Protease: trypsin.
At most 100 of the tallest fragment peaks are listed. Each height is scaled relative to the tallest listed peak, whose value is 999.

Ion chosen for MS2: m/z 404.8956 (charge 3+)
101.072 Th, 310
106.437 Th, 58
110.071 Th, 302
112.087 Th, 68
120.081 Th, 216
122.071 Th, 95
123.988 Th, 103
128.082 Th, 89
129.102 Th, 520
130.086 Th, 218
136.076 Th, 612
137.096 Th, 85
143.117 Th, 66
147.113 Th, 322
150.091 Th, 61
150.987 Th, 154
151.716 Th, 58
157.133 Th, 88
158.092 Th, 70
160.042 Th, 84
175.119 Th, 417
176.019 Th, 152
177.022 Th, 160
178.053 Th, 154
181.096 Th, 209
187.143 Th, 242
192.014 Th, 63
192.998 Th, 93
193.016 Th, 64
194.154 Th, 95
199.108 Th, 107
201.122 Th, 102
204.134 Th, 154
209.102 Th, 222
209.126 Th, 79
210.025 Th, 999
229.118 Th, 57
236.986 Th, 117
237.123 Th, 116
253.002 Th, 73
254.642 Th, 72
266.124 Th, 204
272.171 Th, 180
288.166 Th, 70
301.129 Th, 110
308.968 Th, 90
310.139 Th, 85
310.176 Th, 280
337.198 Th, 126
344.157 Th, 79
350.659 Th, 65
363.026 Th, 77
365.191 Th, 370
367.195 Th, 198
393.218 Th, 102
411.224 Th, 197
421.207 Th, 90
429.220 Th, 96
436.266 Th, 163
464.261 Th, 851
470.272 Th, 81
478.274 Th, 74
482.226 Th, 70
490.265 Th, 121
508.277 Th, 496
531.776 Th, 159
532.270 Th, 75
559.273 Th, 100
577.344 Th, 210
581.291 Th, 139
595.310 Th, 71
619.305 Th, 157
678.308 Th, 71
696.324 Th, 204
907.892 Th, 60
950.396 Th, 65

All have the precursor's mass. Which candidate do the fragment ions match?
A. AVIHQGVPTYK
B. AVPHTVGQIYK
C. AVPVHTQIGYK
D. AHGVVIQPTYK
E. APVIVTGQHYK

AHGVVIQPTYK, labeled D. In terms of matched b and y ions, the counts are 5 for A, 2 for B, 3 for C, 10 for D and 2 for E.

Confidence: secure, 99%
Ions assigned: 101.07: immonium Q; 110.07: immonium H; 129.10: y1-H2O+; 130.09: y1-NH3+; 136.08: immonium Y; 147.11: y1+; 209.10: b2+; 254.64: y4++; 266.12: b3+; 310.18: y2+; 337.20: a4+; 365.19: b4+; 411.22: y3+; 436.27: a5+; 464.26: b5+; 490.27: y4-H2O+; 508.28: y4+; 577.34: b6+; 619.31: y5-NH3+